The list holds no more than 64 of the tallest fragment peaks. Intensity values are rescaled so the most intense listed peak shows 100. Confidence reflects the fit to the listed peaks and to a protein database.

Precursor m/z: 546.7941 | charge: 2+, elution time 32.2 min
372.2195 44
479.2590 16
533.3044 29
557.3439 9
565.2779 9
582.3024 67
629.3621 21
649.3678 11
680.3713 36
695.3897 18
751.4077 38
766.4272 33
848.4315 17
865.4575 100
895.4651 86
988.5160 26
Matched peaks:
- 533.3044: y(5)
- 680.3713: y(6) +F
- 751.4077: y(7) +A
- 865.4575: y(8) +N
- 848.4315: y(8)-NH3
Shortlist:
- NLNAFSAISR	90%
Mods: none | Chemical formula: C47H77N15O15 | Monoisotopic mass: 1091.5724 Da | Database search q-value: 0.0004 | Protein: Glutamyl-tRNA(Gln) amidotransferase subunit B, chloroplastic/mitochondrial (GATB, Q9FV81) | Observed mass: 1091.574 Da

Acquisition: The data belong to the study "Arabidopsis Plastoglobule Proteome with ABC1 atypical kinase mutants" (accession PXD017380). Origin (species): Arabidopsis thaliana. The sample: strain: Col-0; time: 2.5 weeks growth; medium: soil, 16 hour photoperiod. Enzyme used for proteolysis: trypsin. The instrument was Q Exactive.